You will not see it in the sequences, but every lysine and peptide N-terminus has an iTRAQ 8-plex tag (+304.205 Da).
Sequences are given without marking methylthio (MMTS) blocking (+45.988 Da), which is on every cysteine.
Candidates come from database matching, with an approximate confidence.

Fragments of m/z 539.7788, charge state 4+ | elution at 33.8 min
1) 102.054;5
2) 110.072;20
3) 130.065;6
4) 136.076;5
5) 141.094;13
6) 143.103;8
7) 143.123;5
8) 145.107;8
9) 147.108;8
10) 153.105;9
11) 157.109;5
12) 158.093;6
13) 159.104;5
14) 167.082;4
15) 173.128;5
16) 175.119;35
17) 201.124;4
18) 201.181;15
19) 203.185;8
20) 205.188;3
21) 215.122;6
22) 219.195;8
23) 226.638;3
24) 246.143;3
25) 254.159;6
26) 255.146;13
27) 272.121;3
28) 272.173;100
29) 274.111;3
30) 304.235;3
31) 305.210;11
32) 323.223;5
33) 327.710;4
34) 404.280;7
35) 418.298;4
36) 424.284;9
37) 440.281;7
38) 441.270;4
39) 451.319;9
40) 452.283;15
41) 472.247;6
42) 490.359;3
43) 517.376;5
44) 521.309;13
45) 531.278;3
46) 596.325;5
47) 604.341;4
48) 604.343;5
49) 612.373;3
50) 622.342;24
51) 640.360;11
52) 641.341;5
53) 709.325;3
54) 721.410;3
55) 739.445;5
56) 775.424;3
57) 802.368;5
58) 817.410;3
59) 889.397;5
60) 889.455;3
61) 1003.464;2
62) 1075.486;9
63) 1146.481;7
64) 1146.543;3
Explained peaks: E immonium (102.054) | y1-H2O (157.109) | y1-NH3 (158.093) | internal TV-CO (173.128) | y1 (175.119) | internal TV (201.124) | y2-NH3 (255.146) | y2 (272.173) | a1 (424.284) | b1 (452.283) | b2-H2O (521.309) | a3 (612.373) | b3 (640.360) | b4-H2O (721.410)
Sequence: FSTVAGESGSADTVRDPR (strong, 90%)
Precursor error: +2.3 ppm
Matched intensity: 42%
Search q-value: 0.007

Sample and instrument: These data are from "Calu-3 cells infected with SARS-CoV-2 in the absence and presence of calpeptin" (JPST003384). The sample is from Homo sapiens. Recorded for this sample: strain: Calu-3; material: cells. Proteins were cut into peptides with trypsin. What were the spectra measured on? TripleTOF 5600.